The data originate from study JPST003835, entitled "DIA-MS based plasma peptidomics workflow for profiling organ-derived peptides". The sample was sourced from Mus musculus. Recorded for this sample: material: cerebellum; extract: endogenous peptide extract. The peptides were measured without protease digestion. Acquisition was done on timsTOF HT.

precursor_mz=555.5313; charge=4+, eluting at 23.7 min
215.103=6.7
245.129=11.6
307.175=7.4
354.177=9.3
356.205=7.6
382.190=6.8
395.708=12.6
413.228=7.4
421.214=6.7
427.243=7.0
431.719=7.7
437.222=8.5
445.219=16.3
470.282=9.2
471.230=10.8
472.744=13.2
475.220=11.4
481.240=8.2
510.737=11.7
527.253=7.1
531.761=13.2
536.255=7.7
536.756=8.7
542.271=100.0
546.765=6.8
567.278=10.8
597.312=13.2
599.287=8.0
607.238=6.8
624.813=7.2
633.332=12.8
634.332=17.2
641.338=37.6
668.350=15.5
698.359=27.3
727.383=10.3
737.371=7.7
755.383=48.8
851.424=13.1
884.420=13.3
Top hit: AQRADVGGEAAGTAINHSHMLL
Chance of being right: 90%
Elemental formula: C92H151N31O31S | Bond coverage: 10 of 21 | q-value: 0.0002 | Source protein: BTB/POZ domain-containing protein 17 (Btbd17, Q9DB72) | Precursor neutral mass: 2218.096 Da
Peaks accounted for:
737.371,y6
851.424,y7 +N
597.312,y11 2+
668.350,y13 2+ +AA
356.205,b3 +AQR
427.243,b4 +A
542.271,b5 +D
641.338,b6 +V
698.359,b7 +G
755.383,b8 +G
884.420,b9 +E
727.383,a8
215.103,internal DV
382.190,internal HML
471.230,internal QRAD